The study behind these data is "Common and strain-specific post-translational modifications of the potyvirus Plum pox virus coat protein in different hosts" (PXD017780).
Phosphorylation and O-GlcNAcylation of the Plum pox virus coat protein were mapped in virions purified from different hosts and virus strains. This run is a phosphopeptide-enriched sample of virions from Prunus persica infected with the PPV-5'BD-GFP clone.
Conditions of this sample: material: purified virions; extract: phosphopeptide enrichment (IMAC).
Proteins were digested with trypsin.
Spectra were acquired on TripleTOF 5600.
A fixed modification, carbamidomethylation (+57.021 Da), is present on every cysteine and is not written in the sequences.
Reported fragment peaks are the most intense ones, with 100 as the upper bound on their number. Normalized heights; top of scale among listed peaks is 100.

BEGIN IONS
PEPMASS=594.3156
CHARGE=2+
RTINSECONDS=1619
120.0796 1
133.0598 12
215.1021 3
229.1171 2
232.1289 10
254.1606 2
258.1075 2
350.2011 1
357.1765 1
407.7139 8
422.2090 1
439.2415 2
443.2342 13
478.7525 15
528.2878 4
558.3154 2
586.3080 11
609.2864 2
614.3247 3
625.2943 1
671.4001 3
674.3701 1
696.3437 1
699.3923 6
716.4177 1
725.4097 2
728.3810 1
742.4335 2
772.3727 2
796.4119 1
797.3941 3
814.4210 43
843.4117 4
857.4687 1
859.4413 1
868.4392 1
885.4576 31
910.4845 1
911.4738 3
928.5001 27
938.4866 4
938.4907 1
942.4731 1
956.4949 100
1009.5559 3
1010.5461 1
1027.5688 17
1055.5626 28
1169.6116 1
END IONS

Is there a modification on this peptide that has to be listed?
No, there is none to report.

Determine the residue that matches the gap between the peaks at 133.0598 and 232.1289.
The interval measures 99.0691 and matches valine (V), residue mass 99.0684.

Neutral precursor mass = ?
Applying (m/z − 1.00728) × 2 yields 1186.617 Da.

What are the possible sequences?
RPGGAFIDAAVN, confident

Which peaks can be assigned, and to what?
120.0796 is imm. F; 133.0598 is y1; 215.1021 is y2-NH3; 229.1171 is internal ID; 232.1289 is y2; 254.1606 is b2; 258.1075 is internal DAA; 350.2011 is b7(2+); 357.1765 is y4-NH3; 407.7139 is b8(2+); 422.2090 is b5-NH3; 439.2415 is b5; 443.2342 is b9(2+); 478.7525 is b10(2+); 528.2878 is b11(2+); 558.3154 is a6; 586.3080 is b6; 671.4001 is a7; 699.3923 is b7; 796.4119 is b8-H2O; 797.3941 is b8-NH3; 814.4210 is b8; 857.4687 is a9; 859.4413 is y9-H2O; 868.4392 is b9-NH3; 885.4576 is b9; 928.5001 is a10; 938.4866 is b10-H2O; 956.4949 is b10; 1027.5688 is a11; 1055.5626 is b11

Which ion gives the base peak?
m/z 956.4949: b10, the first 10 residues (RPGGAFIDAA), charge 1+.